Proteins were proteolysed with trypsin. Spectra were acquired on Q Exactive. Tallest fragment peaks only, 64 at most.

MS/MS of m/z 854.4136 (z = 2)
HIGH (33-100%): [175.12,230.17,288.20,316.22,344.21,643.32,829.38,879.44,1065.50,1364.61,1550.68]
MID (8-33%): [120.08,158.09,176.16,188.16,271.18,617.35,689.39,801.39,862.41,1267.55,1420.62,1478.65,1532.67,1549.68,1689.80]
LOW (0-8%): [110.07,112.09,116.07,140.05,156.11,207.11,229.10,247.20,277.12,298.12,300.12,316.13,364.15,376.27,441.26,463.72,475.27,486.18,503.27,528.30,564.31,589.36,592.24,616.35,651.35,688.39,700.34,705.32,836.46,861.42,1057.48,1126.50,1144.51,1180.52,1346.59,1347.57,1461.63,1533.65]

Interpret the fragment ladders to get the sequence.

Precursor neutral mass is 1706.813 Da (m/z 854.4136, charge state 2+).

In the y series, reading runs from the C-terminus and begins at water plus a proton (19.018):
y1 175.12: +156.10 = R
y2 288.20: +113.08 = L/I
y4 564.31: +276.11 = possibly E + F
y5 651.35: +87.04 = S
y7 879.44: +228.09 = possibly M + P, or N + N
y? 1065.50: +186.06 = possibly W, or A + D, or E + G
y? 1180.52: +115.02 = tentatively D
y? 1267.55: +87.03 = S
y? 1364.61: +97.06 = P
Final y -> MH+: 343.21 = N with the terminal +229.16

From a start of one proton (1.007), the b ions read from the N-terminal end:
b1 344.21: +343.20 = N with the terminal +229.16
b2 441.26: +97.05 = P
b3 528.30: +87.04 = S
b4 643.32: +115.02 = tentatively D
b5 700.34: +57.02 = G
b6 829.38: +129.04 = E
b8 1057.48: +228.10 = possibly D + L/I, or E + V, or M + P, or N + N
b9 1144.51: +87.03 = S
b11 1420.62: +276.11 = possibly E + F
Step from the last b ion to MH+ less water: 269.19 = possibly L/I + R

These steps get as far as (+229.16)-NPS(115.02 Da)GE(228.10 Da)S(276.11 Da)LR, leaving the gaps open. Read L as L or I.

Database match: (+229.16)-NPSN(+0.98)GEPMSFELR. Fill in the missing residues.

N(+0.98) accounts for the 115.02 gap (calc. 115.027).
PM accounts for the 228.10 gap (calc. 228.093).
FE accounts for the 276.11 gap (calc. 276.111).
Its calculated mass is 1706.814 Da, and the precursor gives 1706.813.

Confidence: confident
What each peak is: y1 175.12 | y2 288.20 | y4 564.31 | y5 651.35 | y7 879.44 | y9 1065.50 | y10 1180.52 | y11 1267.55 | y12 1364.61 | b1 344.21 | b2 441.26 | b3 528.30 | b4 643.32 | b5 700.34 | b6 829.38 | b8 1057.48 | b9 1144.51 | b11 1420.62 | y1-NH3 158.09 | y2-NH3 271.18 | y7-H2O 861.42 | y7-NH3 862.41 | y12-H2O 1346.59 | b9-H2O 1126.50 | a1 316.22 | a6 801.39 | PM internal 229.10 | FE internal 277.12 | PMS-H2O internal 298.12 | PSN(+0.98) internal 300.12 | PMS internal 316.13 | SFE internal 364.15 | PSN(+0.98)GE internal 486.18 | PMSFE internal 592.24 | PMSFEL internal 705.32 | imm R-NH3 112.09 | imm F 120.08 | intact tag 230.17